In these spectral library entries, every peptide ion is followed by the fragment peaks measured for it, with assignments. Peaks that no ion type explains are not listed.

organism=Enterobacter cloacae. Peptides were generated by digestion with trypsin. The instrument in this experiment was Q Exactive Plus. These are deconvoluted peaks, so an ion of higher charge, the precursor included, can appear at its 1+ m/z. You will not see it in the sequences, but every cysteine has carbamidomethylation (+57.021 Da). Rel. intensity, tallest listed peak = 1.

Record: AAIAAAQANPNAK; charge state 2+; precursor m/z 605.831
84.0814 : 0.03 imm. K-NH3
86.0972 : 1.00 imm. L/I
101.0715 : 0.03 imm. Q
115.0870 : 0.10 a2
129.1026 : 0.04 y1-H2O
130.0869 : 0.03 y1-NH3
143.0818 : 0.22 b2
147.1128 : 0.05 y1
157.1336 : 0.10 int(AI-CO)
185.1288 : 0.17 int(AI)
200.1037 : 0.07 int(AQ)
212.1035 : 0.05 int(NP)
214.1191 : 0.17 int(AAA)
218.1510 : 0.05 y2
228.1708 : 0.01 a3
256.1656 : 0.75 b3
271.1404 : 0.05 int(AAQ)
283.1404 : 0.09 int(ANP)
299.2080 : 0.07 a4
327.2021 : 0.33 b4
332.1924 : 0.04 y3
342.1781 : 0.04 int(AAAQ)
370.2462 : 0.10 a5
385.1823 : 0.02 int(AQAN)
397.1845 : 0.03 int(ANPN)
398.2402 : 0.14 b5
407.2161 : 0.02 y8²⁺
411.2375 : 0.02 y4-H2O
412.2191 : 0.14 y4-NH3
429.2463 : 0.77 y4
441.2838 : 0.02 a6
442.7370 : 0.02 y9²⁺
469.2779 : 0.04 b6
526.2572 : 0.09 y5-NH3
543.2900 : 0.26 y5
614.3267 : 0.41 y6
725.3583 : 0.19 y7-NH3
742.3865 : 0.31 y7
796.3921 : 0.03 y8-NH3
813.4221 : 0.64 y8
867.4267 : 0.04 y9-NH3
884.4584 : 0.66 y9
938.4617 : 0.04 y10-NH3
955.4974 : 0.61 y10
Certainty: very strong

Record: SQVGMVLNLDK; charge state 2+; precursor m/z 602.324
84.0451 : 0.10 imm. Q-NH3
84.0815 : 0.17 imm. K-NH3
86.0971 : 0.78 imm. L/I
87.0559 : 0.04 imm. N
88.0400 : 0.03 imm. D
101.0714 : 0.08 imm. Q
104.0535 : 0.04 imm. M
129.1027 : 0.18 y1-H2O
130.0868 : 0.06 y1-NH3
147.1130 : 0.11 y1
185.1651 : 0.05 int(VL-CO)
188.1032 : 0.04 a2
198.0880 : 0.04 b2-H2O
199.0718 : 0.16 b2-NH3
200.1399 : 0.03 int(QV-CO)
201.1230 : 0.06 int(LD-CO)
213.1600 : 0.03 int(VL)
216.0983 : 1.00 b2
228.1349 : 0.09 int(QV)
229.1191 : 0.02 int(LD)
262.1387 : 0.07 y2
288.1385 : 0.09 int(VGM)
315.1668 : 0.08 b3
327.2035 : 0.03 int(VLN)
343.1626 : 0.03 int(NLD)
355.1622 : 0.03 b4-NH3
375.2247 : 0.06 y3
456.2457 : 0.02 int(LNLD)
472.2399 : 0.04 y4-NH3
489.2684 : 0.17 y4
701.4210 : 0.16 y6
832.4568 : 0.06 y7
889.4818 : 0.59 y8
988.5496 : 0.48 y9
1098.6040 : 0.02 y10-H2O
1099.5730 : 0.03 y10-NH3
Certainty: very strong